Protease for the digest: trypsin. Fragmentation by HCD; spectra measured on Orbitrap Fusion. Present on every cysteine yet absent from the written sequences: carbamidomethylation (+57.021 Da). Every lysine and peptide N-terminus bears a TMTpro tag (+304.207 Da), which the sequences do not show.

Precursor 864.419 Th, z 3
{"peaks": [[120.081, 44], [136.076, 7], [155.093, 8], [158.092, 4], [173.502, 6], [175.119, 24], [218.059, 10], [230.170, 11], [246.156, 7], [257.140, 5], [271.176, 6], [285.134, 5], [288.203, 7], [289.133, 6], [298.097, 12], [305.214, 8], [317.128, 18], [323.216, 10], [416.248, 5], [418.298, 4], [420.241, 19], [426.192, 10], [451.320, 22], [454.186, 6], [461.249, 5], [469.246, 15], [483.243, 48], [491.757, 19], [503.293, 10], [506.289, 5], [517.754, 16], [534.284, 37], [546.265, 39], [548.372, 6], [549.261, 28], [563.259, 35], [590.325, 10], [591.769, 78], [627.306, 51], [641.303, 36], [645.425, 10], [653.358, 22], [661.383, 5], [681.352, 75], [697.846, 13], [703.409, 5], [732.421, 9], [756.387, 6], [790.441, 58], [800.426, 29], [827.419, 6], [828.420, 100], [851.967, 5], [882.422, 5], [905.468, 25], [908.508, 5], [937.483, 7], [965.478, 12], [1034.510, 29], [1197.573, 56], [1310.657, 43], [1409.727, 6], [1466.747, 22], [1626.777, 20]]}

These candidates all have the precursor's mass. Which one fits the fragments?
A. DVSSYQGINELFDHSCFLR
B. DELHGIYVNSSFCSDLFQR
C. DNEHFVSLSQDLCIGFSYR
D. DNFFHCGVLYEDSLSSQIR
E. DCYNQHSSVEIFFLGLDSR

D fits best. In terms of matched b and y ions, the counts are 3 for A, 2 for B, 3 for C, 25 for D and 2 for E.

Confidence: 99%
Interpreted peaks: 828.420 = b4 | 591.769 = b7^2 | 681.352 = b3 | 790.441 = y7 | 1197.573 = y10 | 483.243 = b5^2 | 120.081 = Imm-F | 1310.657 = y11 | 534.284 = b2 | 641.303 = b8^2 | 563.259 = b6^2 | 800.426 = a4 | 1034.510 = y9 | 905.468 = y8 | 175.119 = y1 | 1466.747 = y13 | 653.358 = a3 | 1626.777 = y14 | 420.241 = b1 | 317.128 = int(CGV) | 517.754 = y9^2 | 697.846 = b9^2 | 298.097 = int(HC) | 965.478 = b5 | 590.325 = y5 | 503.293 = y4 | 218.059 = int(CG) | 305.214 = whole tag | 136.076 = Imm-Y | 937.483 = a5 | 288.203 = y2 | 1409.727 = y12 | 454.186 = int(HCGV) | 271.176 = y2-17 | 882.422 = y15^2 | 257.140 = int(FH-28) | 285.134 = int(FH) | 703.409 = y6 | 506.289 = a2 | 158.092 = y1-17